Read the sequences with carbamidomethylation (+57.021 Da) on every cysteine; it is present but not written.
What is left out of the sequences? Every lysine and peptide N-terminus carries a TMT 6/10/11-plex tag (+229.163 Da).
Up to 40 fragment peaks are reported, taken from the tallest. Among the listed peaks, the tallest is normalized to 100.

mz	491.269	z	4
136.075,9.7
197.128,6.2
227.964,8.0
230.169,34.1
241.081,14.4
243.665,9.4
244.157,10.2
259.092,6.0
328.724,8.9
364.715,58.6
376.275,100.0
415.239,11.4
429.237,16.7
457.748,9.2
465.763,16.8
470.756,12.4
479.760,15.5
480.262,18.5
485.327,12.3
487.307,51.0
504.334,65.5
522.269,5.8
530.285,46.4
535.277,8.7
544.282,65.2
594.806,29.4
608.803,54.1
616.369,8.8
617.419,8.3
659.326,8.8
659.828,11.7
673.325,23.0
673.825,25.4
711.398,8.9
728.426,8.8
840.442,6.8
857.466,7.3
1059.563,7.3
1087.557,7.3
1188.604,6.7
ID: RNLDETEEELQK
Estimated confidence: 99%
Other candidates: none in contention
Modified residues: only the fixed ones
Share of listed intensity explained: 75%
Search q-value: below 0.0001
Order not fixed by the main ion series: R1-D4
Assignments:
136.075,9.7 <?>
197.128,6.2 <?>
227.964,8.0 <?>
230.169,34.1 <whole tag>
241.081,14.4 <int(EE-H2O)>
243.665,9.4 <?>
244.157,10.2 <y2-NH3(2+)>
259.092,6.0 <int(EE)>
328.724,8.9 <?>
364.715,58.6 <b4(2+)>
376.275,100.0 <y1>
415.239,11.4 <?>
429.237,16.7 <b5(2+)>
457.748,9.2 <?>
465.763,16.8 <?>
470.756,12.4 <b6-H2O(2+)>
479.760,15.5 <b6(2+)>
480.262,18.5 <b6(2+)+i>
485.327,12.3 <?>
487.307,51.0 <y2-NH3>
504.334,65.5 <y2>
522.269,5.8 <?>
530.285,46.4 <?>
535.277,8.7 <b7-H2O(2+)>
544.282,65.2 <b7(2+)>
594.806,29.4 <?>
608.803,54.1 <b8(2+)>
616.369,8.8 <?>
617.419,8.3 <y3>
659.326,8.8 <?>
659.828,11.7 <?>
673.325,23.0 <b9(2+)>
673.825,25.4 <b9(2+)+i>
711.398,8.9 <b4-NH3>
728.426,8.8 <b4>
840.442,6.8 <b5-NH3>
857.466,7.3 <b5>
1059.563,7.3 <a7>
1087.557,7.3 <b7>
1188.604,6.7 <?>

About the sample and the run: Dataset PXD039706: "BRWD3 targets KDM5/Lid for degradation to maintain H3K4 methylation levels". The sample was prepared from Drosophila melanogaster. The sample: material: embryos; time: 18-24 h after egg laying; extract: anti-HA immunoprecipitation; mixed conditions: BRWD3-HA IP and Oregon-R control IP, 3 replicates each. Cleaved with trypsin. How were the spectra acquired? On Orbitrap Fusion, using HCD.